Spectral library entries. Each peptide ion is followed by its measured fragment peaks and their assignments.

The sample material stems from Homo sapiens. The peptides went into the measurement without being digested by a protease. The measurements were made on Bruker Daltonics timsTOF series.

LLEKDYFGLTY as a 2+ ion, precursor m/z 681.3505
283.127 14 y2+
373.237 18
426.142 8
431.115 8
483.198 7
498.278 7
526.346 13
536.204 9
554.262 15 KDYF internal
568.298 6
569.341 6
582.295 12
596.272 11
599.334 11 b5+
606.810 7
611.278 8
615.801 11 y10-H2O++
656.098 7
672.843 15 precursor-NH3++
673.919 6
700.511 6
712.420 5
724.357 26
744.394 10 b6-H2O+
758.271 9
763.388 7
764.397 12
790.399 6
793.091 6
807.408 7
811.411 6
815.472 6
819.419 12
825.410 17
836.391 6
838.317 8
853.397 28
856.668 8
869.591 5
909.461 19 b7+
917.496 6
918.446 6
936.444 7
948.487 8 b8-H2O+
954.458 11
959.941 6
966.482 100 b8+
969.505 8
1006.484 12 y8+
1051.571 10 a9+
1061.583 9
1079.572 67 b9+
1090.260 6
1117.521 8 y9-H2O+
1135.523 16 y9+
1137.523 7
1161.632 11
1162.605 9 b10-H2O+
1180.638 12 b10+
1181.625 6 b10+ iso1
1248.608 8 y10+
1363.826 19
1481.717 8
1617.965 6
Confidence: secure, 99%

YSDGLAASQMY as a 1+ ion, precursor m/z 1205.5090
313.188 7 GLAA internal
358.167 10 AASQ internal
378.159 6
426.195 7
428.205 7
445.199 11
447.200 6
489.206 14
497.219 8
508.231 22
515.242 33
528.208 18 y4+
536.221 6
562.242 12
566.297 6
568.148 6
579.272 8 a6+
589.254 25 b6-H2O+
599.247 15 y5+
607.269 28 b6+
622.254 7
633.285 12
642.289 10
645.282 8
650.308 25 a7+
652.271 12 y6-H2O+
660.298 12 b7-H2O+
670.282 26 y6+
671.294 6 y6+ iso1
674.282 6
676.280 13
678.302 68 b7+
712.288 8
733.305 9
747.326 30 b8-H2O+
756.335 7
764.357 14
765.337 35 b8+
776.338 10
782.367 25
804.353 22
822.366 8
840.388 13 y8+
849.369 7
858.367 9
861.376 8
875.386 49 b9-H2O+
893.393 67 b9+
911.348 12
929.364 6
938.403 6
948.438 7
953.420 10
955.427 12
960.417 7
963.559 11
978.386 6
1006.423 20 b10-H2O+
1024.432 100 b10+
1043.446 8
1142.469 7
1168.466 16
1185.496 20
1187.491 50 precursor-H2O+
Confidence: secure, 99%